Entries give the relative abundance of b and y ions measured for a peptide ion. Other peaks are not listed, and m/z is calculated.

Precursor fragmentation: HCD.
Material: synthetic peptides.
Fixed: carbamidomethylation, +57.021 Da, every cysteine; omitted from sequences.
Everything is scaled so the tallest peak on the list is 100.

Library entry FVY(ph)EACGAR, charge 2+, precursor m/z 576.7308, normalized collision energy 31
(175.119 6) (y_1)
(246.156 2) (y_2)
(247.144 15) (b_2)
(303.178 8) (y_3)
(463.208 12) (y_4)
(490.174 10) (b_3)
(503.197 18) (y_8 2+)
(534.245 20) (y_5)
(619.216 3) (b_4)
(663.288 23) (y_6)
(690.253 1) (b_5)
(906.318 100) (y_7)
(907.306 18) (b_7)
(1005.386 11) (y_8)

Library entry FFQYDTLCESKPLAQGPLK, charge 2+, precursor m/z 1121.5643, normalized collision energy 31
(147.113 6) (y_1)
(295.144 21) (b_2)
(357.250 14) (y_3)
(414.271 37) (y_4)
(423.203 38) (b_3)
(542.330 14) (y_5)
(586.266 9) (b_4)
(613.367 18) (y_6)
(664.356 6) (y_12 2+)
(701.293 7) (b_5)
(720.898 3) (y_13 2+)
(726.451 4) (y_7)
(771.421 16) (y_14 2+)
(802.341 9) (b_6)
(823.504 100) (y_8)
(828.935 10) (y_15 2+)
(910.467 17) (y_16 2+)
(915.425 7) (b_7)
(951.599 16) (y_9)
(974.496 16) (y_17 2+)
(1038.631 32) (y_10)
(1048.030 7) (y_18 2+)
(1075.455 4) (b_8)
(1167.673 23) (y_11)
(1204.498 2) (b_9)
(1327.704 55) (y_12)
(1419.625 3) (b_11)
(1440.788 23) (y_13)
(1541.836 21) (y_14)
(1629.762 2) (b_13)
(1656.863 21) (y_15)
(1700.799 2) (b_14)
(1819.926 14) (y_16)
(1828.857 2) (b_15)
(1885.879 2) (b_16)
(1947.984 1) (y_17)

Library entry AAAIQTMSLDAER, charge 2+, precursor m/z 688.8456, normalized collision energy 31
(143.081 25) (b_2)
(175.119 9) (y_1)
(214.119 100) (b_3)
(304.162 3) (y_2)
(327.203 23) (b_4)
(375.199 22) (y_3)
(455.261 5) (b_5)
(490.226 15) (y_4)
(525.748 3) (y_9 2+)
(556.309 3) (b_6)
(582.290 2) (y_10 2+)
(603.310 12) (y_5)
(690.342 39) (y_6)
(821.382 36) (y_7)
(922.430 77) (y_8)
(1050.488 72) (y_9)
(1163.573 10) (y_10)
(1234.610 5) (y_11)

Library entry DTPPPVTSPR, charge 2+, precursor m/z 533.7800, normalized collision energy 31
(217.082 3) (b_2)
(328.690 10) (y_6 2+)
(377.216 48) (y_7 2+)
(425.743 100) (y_8 2+)
(460.251 3) (y_4)
(559.320 2) (y_5)
(656.373 26) (y_6)
(753.425 28) (y_7)
(850.478 14) (y_8)

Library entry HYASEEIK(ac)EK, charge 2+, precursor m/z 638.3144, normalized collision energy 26
(147.113 8) (y_1)
(276.155 12) (y_2)
(301.130 79) (b_2)
(372.167 9) (b_3)
(446.261 14) (y_3)
(459.199 1) (b_4)
(500.740 4) (b_8 2+)
(559.345 7) (y_4)
(569.785 4) (y_9 2+)
(588.241 4) (b_5)
(688.388 5) (y_5)
(717.284 9) (b_6)
(817.430 5) (y_6)
(830.368 12) (b_7)
(904.462 25) (y_7)
(975.499 100) (y_8)
(1000.473 14) (b_8)
(1129.516 13) (b_9)
(1138.563 53) (y_9)

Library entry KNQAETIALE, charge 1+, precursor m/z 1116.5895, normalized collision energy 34
(148.060 5) (y_1)
(243.145 40) (b_2)
(261.145 6) (y_2)
(332.182 4) (y_3)
(371.204 32) (b_3)
(442.241 47) (b_4)
(571.283 81) (b_5)
(672.331 67) (b_6)
(785.415 100) (b_7)
(856.452 92) (b_8)
(969.536 51) (b_9)

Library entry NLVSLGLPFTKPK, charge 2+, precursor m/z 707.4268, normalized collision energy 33
(147.113 2) (y_1)
(228.134 100) (b_2)
(244.166 24) (y_2)
(327.203 59) (b_3)
(359.218 3) (y_6 2+)
(372.261 10) (y_3)
(414.235 11) (b_4)
(473.308 7) (y_4)
(500.813 2) (y_9 2+)
(527.319 1) (b_5)
(544.329 5) (y_10 2+)
(584.340 5) (b_6)
(593.863 10) (y_11 2+)
(620.377 2) (y_5)
(650.405 2) (y_12 2+)
(697.424 2) (b_7)
(717.429 57) (y_6)
(830.513 6) (y_7)
(887.535 37) (y_8)
(1000.619 11) (y_9)
(1087.651 51) (y_10)
(1186.719 21) (y_11)

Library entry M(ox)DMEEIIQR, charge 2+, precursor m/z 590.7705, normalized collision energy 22
(175.119 33) (y_1)
(263.070 83) (b_2)
(303.178 51) (y_2)
(394.110 57) (b_3)
(416.262 72) (y_3)
(459.739 4) (y_7 2+)
(523.153 32) (b_4)
(529.346 46) (y_4)
(652.195 24) (b_5)
(658.388 71) (y_5)
(765.279 29) (b_6)
(787.431 100) (y_6)
(878.363 15) (b_7)
(918.471 70) (y_7)
(1006.422 9) (b_8)
(1033.498 20) (y_8)